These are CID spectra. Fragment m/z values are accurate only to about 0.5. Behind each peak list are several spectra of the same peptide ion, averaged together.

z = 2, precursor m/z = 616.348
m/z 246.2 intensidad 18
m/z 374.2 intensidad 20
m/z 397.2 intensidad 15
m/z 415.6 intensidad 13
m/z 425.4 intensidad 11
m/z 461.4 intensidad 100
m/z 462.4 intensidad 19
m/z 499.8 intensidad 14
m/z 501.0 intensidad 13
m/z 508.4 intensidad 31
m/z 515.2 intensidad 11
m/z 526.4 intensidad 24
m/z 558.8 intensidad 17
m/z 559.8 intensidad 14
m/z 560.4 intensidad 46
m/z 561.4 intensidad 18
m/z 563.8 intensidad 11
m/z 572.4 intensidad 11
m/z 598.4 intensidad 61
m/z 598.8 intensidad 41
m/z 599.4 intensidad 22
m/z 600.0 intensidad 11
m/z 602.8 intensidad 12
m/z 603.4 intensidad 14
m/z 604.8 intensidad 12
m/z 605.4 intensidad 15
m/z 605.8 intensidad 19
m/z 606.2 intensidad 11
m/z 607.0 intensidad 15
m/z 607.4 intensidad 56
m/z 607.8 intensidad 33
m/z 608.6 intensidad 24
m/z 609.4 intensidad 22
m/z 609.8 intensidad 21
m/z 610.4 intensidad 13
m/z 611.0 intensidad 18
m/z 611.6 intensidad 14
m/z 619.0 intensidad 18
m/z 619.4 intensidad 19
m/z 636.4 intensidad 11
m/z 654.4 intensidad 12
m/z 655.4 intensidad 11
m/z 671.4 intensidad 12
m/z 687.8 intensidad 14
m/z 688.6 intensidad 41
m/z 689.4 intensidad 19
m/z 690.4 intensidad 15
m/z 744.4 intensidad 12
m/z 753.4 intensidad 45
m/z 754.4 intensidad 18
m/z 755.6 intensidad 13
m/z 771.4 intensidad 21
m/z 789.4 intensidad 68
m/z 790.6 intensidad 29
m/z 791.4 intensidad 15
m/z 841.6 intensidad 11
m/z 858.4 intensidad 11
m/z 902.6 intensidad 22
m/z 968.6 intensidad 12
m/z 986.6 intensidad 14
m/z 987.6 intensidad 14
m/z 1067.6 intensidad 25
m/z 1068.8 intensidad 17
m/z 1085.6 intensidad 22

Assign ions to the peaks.
246.2 y2; 374.2 y3; 461.4 y4; 560.4 y5; 688.6 y6; 789.4 y7; 902.6 y8; 508.4 y9++; 771.4 b7; 858.4 b8; 986.6 b9; 1085.6 b10; 671.4 y6-NH3; 425.4 b4-H2O; 526.4 b5-H2O; 654.4 b6-H2O; 753.4 b7-H2O; 968.6 b9-H2O; 1067.6 b10-H2O; 607.4 precursor-H2O++; 462.4 y4 isotope; 561.4 y5 isotope; 689.4 y6 isotope; 790.6 y7 isotope

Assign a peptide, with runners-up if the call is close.
ESLLTQVSQVK [99%]

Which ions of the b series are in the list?
b7, b8, b9 and b10.